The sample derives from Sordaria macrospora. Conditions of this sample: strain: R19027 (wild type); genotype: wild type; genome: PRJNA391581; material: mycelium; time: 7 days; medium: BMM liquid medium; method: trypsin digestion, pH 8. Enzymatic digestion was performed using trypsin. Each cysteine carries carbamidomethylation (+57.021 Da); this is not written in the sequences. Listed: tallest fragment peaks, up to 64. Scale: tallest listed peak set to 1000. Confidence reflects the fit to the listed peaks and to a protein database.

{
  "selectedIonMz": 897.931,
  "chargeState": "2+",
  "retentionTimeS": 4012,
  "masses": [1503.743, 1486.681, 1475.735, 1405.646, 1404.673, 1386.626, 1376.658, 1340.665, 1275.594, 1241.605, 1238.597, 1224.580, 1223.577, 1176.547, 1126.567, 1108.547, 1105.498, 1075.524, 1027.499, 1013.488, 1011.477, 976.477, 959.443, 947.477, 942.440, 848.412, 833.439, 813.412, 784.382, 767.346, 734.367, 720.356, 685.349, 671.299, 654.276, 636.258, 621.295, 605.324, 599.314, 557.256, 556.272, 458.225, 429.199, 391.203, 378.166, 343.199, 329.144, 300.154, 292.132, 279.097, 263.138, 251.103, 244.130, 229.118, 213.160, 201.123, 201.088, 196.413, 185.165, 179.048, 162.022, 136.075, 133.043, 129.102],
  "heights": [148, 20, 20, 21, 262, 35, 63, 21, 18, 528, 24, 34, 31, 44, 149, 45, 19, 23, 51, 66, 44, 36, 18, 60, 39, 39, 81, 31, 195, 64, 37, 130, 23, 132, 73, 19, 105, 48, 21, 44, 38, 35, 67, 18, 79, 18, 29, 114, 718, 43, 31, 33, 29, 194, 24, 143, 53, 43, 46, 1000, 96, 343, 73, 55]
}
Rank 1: DLAEQNIDKVDYVIC
Confidence: 0.99
Next best: n/a
Cleavages seen: 12 of 14
Source protein: MGS-like domain-containing protein (SMACR_05730, A0A8S8ZBR0)
Species: Sordaria macrospora
Precursor neutral mass: 1793.847 Da
Residues the ladder does not order: D1-L2, D8-K9
Assignments: y1 (179.048); y2 (292.132); y3 (391.203); y8 (1011.477); y10 (1238.597); b2 (229.118); b3 (300.154); b4 (429.199); b5 (557.256); b6 (671.299); b7 (784.382); b9 (1027.499); b10 (1126.567); b11 (1241.605); b11^2 (621.295); b12 (1404.673); b13 (1503.743); b6-NH3 (654.276); b7-NH3 (767.346); b10-H2O (1108.547); b11-H2O (1223.577); b11-NH3 (1224.580); b12-H2O (1386.626); b13-NH3 (1486.681); a2 (201.123); a12 (1376.658); a13 (1475.735); int(VI-CO) (185.165); int(AE) (201.088); int(VI) (213.160); int(DK) (244.130); int(DY-CO) (251.103); int(YV) (263.138); int(DY) (279.097); int(AEQ) (329.144); int(DKV) (343.199); int(VDY) (378.166); int(DKVD) (458.225); imm(C(cam)) (133.043); imm(Y) (136.075)